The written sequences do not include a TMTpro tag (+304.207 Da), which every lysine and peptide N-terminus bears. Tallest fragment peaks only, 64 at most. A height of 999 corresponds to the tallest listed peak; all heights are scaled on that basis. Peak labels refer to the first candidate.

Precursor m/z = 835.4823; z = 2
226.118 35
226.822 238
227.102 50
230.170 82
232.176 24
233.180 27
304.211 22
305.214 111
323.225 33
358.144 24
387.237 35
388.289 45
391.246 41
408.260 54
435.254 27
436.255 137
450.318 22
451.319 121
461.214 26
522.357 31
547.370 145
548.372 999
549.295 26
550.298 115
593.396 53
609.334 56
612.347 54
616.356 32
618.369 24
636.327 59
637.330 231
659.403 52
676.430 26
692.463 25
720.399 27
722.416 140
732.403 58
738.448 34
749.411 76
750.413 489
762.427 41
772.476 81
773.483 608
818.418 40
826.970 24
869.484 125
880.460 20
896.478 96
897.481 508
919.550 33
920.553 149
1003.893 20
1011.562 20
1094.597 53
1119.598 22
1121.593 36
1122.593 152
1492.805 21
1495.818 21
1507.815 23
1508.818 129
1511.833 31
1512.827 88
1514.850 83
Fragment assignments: 226.118 -> int. PQ; 305.214 -> whole tag; 408.260 -> a1; 436.255 -> b1; 451.319 -> y1; 548.372 -> y2; 550.298 -> b2; 609.334 -> a3; 637.330 -> b3; 659.403 -> y3-NH3; 676.430 -> y3; 722.416 -> a4; 732.403 -> b4-H2O; 750.413 -> b4; 773.483 -> y4; 826.970 -> prec-NH3 2+; 869.484 -> a5; 880.460 -> b5-NH3; 897.481 -> b5; 920.553 -> y5; 1094.597 -> a7; 1122.593 -> b7
Sequences that fit:
  MNSLFPQPK (secure, 99%)
PTMs: only the fixed ones
Monoisotopic mass: 1668.9518 Da
Backbone bonds with an ion: 8 of 8
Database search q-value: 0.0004
Protein's organism: Bdellovibrio bacteriovorus
Neutral mass: 1668.950 Da
Stretches of unproven order: none

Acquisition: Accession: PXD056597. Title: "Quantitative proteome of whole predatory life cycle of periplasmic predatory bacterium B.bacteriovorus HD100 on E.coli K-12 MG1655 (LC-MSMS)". Material from Bdellovibrio bacteriovorus HD100 was analysed. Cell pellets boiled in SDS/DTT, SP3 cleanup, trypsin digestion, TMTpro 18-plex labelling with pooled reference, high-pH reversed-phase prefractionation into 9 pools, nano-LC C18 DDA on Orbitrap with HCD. The sample was digested using trypsin. The mass spectrometer was Orbitrap Fusion Lumos.